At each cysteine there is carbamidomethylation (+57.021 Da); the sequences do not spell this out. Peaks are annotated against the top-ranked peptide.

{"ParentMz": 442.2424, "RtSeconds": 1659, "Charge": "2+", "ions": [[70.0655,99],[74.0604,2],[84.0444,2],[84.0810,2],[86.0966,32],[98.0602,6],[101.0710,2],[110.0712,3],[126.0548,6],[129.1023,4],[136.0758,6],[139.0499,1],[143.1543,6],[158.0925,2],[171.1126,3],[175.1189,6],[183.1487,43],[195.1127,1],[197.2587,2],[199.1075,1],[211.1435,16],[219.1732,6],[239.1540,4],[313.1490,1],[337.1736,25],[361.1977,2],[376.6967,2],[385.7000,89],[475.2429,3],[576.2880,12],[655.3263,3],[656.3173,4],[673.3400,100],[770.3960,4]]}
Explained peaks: 175.1189 -> y1, 361.1977 -> y2, 475.2429 -> y3, 576.2880 -> y4, 673.3400 -> y5, 337.1736 -> y5(2+), 770.3960 -> y6, 385.7000 -> y6(2+), 211.1435 -> b2, 158.0925 -> y1-NH3, 655.3263 -> y5-H2O, 656.3173 -> y5-NH3, 376.6967 -> y6-H2O(2+), 183.1487 -> a2, 171.1126 -> int PT-CO, 195.1127 -> int PP, 199.1075 -> int PT, 313.1490 -> int PTN, 70.0655 -> imm P, 74.0604 -> imm T, 86.0966 -> imm L/I
Candidate peptides:
#1 LPPTNWR: confident, 99%
PTMs: none
Formula: C41H62N12O10
Theoretical neutral mass: 882.4712 Da
Share of listed intensity explained: 90%
Bonds covered: 6 of 6
Protein: Alpha-glucosidase (SMACR_02134, A0A8S8ZR24)
Protein positions: 144-150
Neutral mass: 882.470 Da

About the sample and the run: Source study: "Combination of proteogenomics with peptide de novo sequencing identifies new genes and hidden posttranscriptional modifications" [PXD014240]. Sampled organism(s): Sordaria macrospora. Sample details: strain: R19027 (wild type); genotype: wild type; genome: PRJNA391581; material: mycelium; time: 7 days; medium: BMM liquid medium; method: trypsin digestion, pH 8. Cleaved with trypsin.